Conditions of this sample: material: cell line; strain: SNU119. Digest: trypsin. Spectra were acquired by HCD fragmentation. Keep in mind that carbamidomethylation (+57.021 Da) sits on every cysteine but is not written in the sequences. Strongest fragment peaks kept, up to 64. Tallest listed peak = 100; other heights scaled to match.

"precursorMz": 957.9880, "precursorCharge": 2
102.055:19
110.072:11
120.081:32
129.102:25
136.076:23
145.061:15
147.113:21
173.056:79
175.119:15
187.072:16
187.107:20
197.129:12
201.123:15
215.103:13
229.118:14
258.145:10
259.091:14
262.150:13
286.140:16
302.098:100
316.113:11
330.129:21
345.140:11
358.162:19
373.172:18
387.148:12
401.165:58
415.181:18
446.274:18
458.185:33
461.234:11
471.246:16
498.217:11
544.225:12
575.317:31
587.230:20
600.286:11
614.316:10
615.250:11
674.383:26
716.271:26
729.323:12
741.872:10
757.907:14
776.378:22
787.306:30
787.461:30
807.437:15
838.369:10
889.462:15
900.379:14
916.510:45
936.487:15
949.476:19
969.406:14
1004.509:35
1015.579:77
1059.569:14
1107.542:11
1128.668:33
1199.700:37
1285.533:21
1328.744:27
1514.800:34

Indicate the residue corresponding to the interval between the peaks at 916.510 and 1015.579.
The peaks are 99.069 apart, matching valine (V) with residue mass 99.068.

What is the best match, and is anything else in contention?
{"(carb)-EEVGEEAIVELVENGKK": "99%"}

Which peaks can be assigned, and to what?
147.113 y1; 446.274 y4; 575.317 y5; 674.383 y6; 787.461 y7; 916.510 y8; 1015.579 y9; 1128.668 y10; 1199.700 y11; 1328.744 y12; 1514.800 y14; 757.907 y14^2; 807.437 y15^2; 173.056 b1; 302.098 b2; 401.165 b3; 458.185 b4; 587.230 b5; 716.271 b6; 787.306 b7; 129.102 y1-H2O; 145.061 a1; 373.172 a3; 949.476 parent-NH3^2; 187.072 internal-GE; 201.123 internal-EV-CO; 229.118 internal-EV; 259.091 internal-EE; 286.140 internal-EVG; 316.113 internal-GEE; 330.129 internal-EEA; 387.148 internal-GEEA; 415.181 internal-EVGE; 471.246 internal-ELVE; 102.055 imm E